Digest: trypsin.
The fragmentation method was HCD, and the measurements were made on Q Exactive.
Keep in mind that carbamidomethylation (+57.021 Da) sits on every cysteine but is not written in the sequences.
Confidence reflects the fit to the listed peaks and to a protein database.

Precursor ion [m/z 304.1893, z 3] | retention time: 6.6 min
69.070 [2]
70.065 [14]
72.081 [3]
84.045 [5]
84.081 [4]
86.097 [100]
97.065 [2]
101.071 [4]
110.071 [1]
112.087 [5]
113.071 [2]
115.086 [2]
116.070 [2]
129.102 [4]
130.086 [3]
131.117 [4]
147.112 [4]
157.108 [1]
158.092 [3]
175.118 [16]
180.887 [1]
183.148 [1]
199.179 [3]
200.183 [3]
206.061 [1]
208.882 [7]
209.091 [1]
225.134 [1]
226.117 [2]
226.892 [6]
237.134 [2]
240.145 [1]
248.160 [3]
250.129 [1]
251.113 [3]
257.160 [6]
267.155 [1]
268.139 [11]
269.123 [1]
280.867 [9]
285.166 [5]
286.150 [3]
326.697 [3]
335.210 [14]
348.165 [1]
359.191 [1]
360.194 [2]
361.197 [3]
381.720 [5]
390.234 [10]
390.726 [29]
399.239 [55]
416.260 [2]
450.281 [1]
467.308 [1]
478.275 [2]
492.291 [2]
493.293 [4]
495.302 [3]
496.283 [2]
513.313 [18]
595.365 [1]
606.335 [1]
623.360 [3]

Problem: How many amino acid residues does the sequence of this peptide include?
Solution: It contains 7 residues.

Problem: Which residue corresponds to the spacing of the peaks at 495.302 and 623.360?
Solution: It works out to 128.058, which fits glutamine (Q) (residue mass 128.059).

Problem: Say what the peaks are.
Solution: y1 175.118, y3 416.260, y4 513.313, y4 2+ 257.160, y5 2+ 335.210, y6 2+ 399.239, b4 495.302, b5 623.360, y1-H2O 157.108, y1-NH3 158.092, y4-NH3 496.283, y5-NH3 2+ 326.697, y6-NH3 2+ 390.726, b4-NH3 478.275, b5-NH3 606.335, a4 467.308, a5 595.365, int(PQ) 226.117, int(QR) 285.166, immonium P 70.065, immonium Q-NH3 84.045, immonium L/I 86.097, immonium Q 101.071, immonium R-NH3 112.087

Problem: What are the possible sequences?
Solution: LQRPQLR
Confidence in the match: confident

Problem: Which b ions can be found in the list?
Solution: b4 and b5.

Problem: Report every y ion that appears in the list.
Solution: y1, y3, y4, y5 and y6.

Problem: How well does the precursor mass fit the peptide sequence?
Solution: Using the theoretical m/z of 304.1909, one obtains an error of -5.2 ppm.